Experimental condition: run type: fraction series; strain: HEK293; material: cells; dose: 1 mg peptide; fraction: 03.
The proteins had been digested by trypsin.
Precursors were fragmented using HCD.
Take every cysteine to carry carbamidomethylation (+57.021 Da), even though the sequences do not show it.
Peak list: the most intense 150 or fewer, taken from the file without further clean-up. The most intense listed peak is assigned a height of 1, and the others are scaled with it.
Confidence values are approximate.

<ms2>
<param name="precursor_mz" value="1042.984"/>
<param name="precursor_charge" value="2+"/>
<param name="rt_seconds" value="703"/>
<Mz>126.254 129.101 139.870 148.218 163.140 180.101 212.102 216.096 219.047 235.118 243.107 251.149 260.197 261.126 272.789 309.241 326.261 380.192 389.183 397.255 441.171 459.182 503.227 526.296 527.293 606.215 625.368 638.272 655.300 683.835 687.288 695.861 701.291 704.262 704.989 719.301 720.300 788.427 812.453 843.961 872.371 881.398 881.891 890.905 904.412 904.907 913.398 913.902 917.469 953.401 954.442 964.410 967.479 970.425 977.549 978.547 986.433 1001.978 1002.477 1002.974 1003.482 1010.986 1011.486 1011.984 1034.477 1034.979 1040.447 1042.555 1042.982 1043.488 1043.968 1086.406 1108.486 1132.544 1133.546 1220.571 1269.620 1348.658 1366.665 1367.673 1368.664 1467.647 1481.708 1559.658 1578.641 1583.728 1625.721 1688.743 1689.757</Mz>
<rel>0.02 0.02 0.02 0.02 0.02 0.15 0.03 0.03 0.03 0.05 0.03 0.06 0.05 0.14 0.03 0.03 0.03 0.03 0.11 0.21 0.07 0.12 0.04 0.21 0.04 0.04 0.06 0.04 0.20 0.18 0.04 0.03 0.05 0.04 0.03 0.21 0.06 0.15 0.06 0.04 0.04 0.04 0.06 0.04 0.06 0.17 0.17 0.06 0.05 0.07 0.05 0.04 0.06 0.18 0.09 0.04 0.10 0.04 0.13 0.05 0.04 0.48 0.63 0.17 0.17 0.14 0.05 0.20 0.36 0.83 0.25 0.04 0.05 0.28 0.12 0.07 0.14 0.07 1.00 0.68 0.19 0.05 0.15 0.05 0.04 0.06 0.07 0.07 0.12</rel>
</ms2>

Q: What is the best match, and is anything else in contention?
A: IM[Oxidation]QNTDPHSQEYVEHLK (confidence 0.99)

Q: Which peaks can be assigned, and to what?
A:
* 129.101 = y1-H2O
* 216.096 = internal NT
* 235.118 = internal PH
* 243.107 = internal QN
* 251.149 = internal HL
* 260.197 = y2
* 261.126 = b2
* 380.192 = internal EHL
* 389.183 = b3
* 397.255 = y3
* 459.182 = internal QNTD
* 503.227 = b4
* 526.296 = y4
* 625.368 = y5
* 655.300 = b6-CH4SO
* 683.835 = y11 2+
* 701.291 = b6-H2O
* 719.301 = b6
* 720.300 = b6 iso1
* 788.427 = y6
* 904.412 = y15-NH3 2+
* 913.398 = b15 2+
* 913.902 = b15 2+ iso1
* 917.469 = y7
* 953.401 = b8
* 954.442 = y16-CH4SO 2+
* 986.433 = y16 2+
* 1010.986 = p-CH4SO 2+
* 1011.486 = p-CH4SO 2+ iso1
* 1011.984 = p-CH4SO 2+ iso2
* 1034.477 = p-NH3 2+
* 1034.979 = p-NH3 2+ iso1
* 1040.447 = b9
* 1042.982 = p 2+
* 1043.488 = p 2+ iso1
* 1132.544 = y9
* 1133.546 = y9 iso1
* 1269.620 = y10
* 1348.658 = y11-H2O
* 1366.665 = y11
* 1367.673 = y11 iso1
* 1481.708 = y12
* 1559.658 = b13
* 1688.743 = b14
* 1689.757 = b14 iso1